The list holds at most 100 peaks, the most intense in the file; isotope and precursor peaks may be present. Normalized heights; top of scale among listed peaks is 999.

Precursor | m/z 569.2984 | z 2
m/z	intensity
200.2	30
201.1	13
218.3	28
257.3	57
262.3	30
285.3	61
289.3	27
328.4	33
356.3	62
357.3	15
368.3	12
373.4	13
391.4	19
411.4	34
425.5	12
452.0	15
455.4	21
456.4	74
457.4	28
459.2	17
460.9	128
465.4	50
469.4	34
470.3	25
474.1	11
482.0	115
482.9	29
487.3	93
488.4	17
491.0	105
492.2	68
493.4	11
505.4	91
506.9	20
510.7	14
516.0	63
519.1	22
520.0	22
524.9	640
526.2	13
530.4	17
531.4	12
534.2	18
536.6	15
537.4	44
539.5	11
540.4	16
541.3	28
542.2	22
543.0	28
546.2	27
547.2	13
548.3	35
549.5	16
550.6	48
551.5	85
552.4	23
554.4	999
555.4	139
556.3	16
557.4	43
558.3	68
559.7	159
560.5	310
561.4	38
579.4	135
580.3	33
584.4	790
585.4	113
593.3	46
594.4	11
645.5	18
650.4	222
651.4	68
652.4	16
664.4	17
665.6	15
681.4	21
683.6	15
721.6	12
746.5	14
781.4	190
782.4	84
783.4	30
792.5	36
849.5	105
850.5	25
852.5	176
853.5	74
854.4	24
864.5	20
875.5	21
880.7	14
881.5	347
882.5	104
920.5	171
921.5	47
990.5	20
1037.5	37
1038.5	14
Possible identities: {"GAKPTEPPAAQA": "almost certain, 99%"}
Molecular formula: C49H80N14O17
Intensity explained: 57%
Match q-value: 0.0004
Observed mass: 1136.582 Da
Residues whose order the peaks leave open: G1-A2, P4-T5, P8-A9
Annotation: y2 at 218.3, y3 at 289.3, y6 at 554.4, y9 at 881.5, y10^2+ at 505.4, b3 at 257.3, b5 at 455.4, b6 at 584.4, b7 at 681.4, b9 at 849.5, b10 at 920.5, b10^2+ at 460.9, b11^2+ at 524.9, y2-18 at 200.2, y6-17 at 537.4, y9-17 at 864.5, p-18^2+ at 560.5, y6 isotope at 555.4, b6 isotope at 585.4, b9 isotope at 850.5, y9 isotope at 882.5, b10 isotope at 921.5

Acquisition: Sample from Magallana gigas. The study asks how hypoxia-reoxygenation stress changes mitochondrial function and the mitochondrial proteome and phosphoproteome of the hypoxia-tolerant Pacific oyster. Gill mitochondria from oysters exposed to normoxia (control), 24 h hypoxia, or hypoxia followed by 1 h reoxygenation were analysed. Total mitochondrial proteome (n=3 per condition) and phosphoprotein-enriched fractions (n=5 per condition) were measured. Experimental condition: material: gill mitochondria; extract: phosphoprotein-enriched mitochondrial proteins. The protein sample was treated with trypsin for digestion. MS2 resolution: low (0.5 m/z tolerance).